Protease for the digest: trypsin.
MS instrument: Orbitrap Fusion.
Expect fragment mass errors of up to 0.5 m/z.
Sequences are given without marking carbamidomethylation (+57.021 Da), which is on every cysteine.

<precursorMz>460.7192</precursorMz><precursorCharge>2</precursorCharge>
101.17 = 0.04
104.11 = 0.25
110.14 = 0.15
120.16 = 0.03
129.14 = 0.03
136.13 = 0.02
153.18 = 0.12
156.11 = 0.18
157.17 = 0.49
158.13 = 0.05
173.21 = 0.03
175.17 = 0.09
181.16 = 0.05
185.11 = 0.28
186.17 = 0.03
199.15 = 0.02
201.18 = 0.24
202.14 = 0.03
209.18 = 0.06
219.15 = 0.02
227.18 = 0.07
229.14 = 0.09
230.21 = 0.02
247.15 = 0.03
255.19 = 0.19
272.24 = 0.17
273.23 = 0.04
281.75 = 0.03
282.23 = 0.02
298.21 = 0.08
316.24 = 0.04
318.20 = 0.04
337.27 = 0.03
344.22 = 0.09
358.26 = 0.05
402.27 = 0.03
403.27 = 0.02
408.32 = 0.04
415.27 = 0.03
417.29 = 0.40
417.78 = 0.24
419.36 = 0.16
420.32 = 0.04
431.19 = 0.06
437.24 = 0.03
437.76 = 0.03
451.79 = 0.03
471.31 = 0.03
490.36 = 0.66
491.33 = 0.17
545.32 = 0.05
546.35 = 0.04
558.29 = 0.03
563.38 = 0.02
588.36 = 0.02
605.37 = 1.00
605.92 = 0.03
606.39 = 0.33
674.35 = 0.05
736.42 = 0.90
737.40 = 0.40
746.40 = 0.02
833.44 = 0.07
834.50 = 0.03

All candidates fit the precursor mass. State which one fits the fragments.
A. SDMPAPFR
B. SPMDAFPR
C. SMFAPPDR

Best fit: B
A count of matched b and y ions gives 7 for A, 12 for B and 6 for C.

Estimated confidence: secure, 99%
What each peak is:
* 605.37 = y5+
* 736.42 = y6+
* 490.36 = y4+
* 157.17 = a2+
* 737.40 = y6+ 13C
* 417.29 = y7++
* 185.11 = b2+
* 104.11 = imm M
* 255.19 = y2-NH3+
* 272.24 = y2+
* 491.33 = y4+ 13C
* 419.36 = y3+
* 175.17 = y1+
* 298.21 = b3-H2O+
* 833.44 = y7+
* 431.19 = b4+
* 420.32 = y3+ 13C
* 316.24 = b3+
* 120.16 = imm F
* 834.50 = y7+ 13C
* 402.27 = y3-NH3+
* 451.79 = precursor-H2O++
* 746.40 = b7+
* 588.36 = y5-NH3+